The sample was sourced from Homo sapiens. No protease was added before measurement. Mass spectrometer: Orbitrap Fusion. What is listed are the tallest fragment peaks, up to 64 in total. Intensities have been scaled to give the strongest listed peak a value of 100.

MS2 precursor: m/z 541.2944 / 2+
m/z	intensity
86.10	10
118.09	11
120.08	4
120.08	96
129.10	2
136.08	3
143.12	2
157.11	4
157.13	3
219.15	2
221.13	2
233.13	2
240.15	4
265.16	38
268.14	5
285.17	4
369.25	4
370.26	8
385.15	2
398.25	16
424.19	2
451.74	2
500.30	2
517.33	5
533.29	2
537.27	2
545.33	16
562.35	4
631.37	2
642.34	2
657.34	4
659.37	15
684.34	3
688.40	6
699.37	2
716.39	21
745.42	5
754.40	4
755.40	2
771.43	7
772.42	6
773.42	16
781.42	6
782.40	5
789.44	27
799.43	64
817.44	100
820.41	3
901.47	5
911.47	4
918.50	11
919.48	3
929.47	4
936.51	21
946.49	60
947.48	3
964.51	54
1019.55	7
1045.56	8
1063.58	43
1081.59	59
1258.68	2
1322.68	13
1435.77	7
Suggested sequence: RQIFNGTFV 99%
Elemental formula: C50H76N14O13
Explained intensity: 76%
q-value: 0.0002
Protein: Large ribosomal subunit protein uL30 (RPL7, P18124)
Position in protein: 115-123
Species: Homo sapiens
Observed mass: 1080.574 Da
Order not shown by the fragments: R1-Q2
Peak assignments: 118.09 is y1+; 265.16 is y2+; 537.27 is y5+; 684.34 is y6+; 285.17 is b2+; 398.25 is b3+; 545.33 is b4+; 659.37 is b5+; 716.39 is b6+; 817.44 is b7+; 964.51 is b8+; 268.14 is b2-NH3+; 642.34 is b5-NH3+; 699.37 is b6-NH3+; 799.43 is b7-H2O+; 946.49 is b8-H2O+; 947.48 is b8-NH3+; 370.26 is a3+; 517.33 is a4+; 631.37 is a5+; 688.40 is a6+; 789.44 is a7+; 936.51 is a8+; 1081.59 is precursor+; 86.10 is imm L/I; 120.08 is imm F